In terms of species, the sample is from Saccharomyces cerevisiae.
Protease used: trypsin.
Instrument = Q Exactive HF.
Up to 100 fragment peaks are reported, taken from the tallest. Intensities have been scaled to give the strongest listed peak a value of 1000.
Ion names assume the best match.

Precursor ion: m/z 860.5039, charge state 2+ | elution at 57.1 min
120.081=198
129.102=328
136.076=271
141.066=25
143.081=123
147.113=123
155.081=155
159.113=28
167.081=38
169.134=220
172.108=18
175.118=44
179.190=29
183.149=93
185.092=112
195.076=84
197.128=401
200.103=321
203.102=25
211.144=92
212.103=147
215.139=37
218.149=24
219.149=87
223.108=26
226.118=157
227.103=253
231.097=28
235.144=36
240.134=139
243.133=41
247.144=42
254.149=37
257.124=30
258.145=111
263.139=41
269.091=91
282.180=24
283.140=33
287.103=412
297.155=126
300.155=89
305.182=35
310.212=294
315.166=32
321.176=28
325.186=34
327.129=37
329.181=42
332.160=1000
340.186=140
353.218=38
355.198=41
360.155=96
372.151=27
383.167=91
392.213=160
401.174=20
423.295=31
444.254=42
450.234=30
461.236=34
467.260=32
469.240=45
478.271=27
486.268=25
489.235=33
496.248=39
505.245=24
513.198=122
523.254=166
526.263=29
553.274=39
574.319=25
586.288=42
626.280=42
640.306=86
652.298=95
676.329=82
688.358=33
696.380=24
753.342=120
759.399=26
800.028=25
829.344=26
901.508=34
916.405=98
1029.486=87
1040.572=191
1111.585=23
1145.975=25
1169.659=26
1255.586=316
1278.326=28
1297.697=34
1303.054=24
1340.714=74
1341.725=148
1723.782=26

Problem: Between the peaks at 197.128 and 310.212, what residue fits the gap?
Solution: Observed 113.084, residue mass 113.084, matched to leucine or isoleucine (L/I).

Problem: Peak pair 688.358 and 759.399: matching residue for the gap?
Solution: A residue mass of 71.037, that of alanine (A), matches the observed gap of 71.041.

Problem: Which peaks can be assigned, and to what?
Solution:
  147.113 y1
  218.149 y2
  461.236 y4
  574.319 y5
  688.358 y6
  759.399 y7
  1040.572 y10
  1297.697 y12
  197.128 b2
  310.212 b3
  423.295 b4
  129.102 y1-H2O
  329.181 y3-NH3
  169.134 a2

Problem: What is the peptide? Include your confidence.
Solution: PVILEKPIAANLDQAK
Assignment confidence: confident, 99%

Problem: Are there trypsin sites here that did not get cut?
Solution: Count: 0.

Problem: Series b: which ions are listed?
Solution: b2, b3 and b4.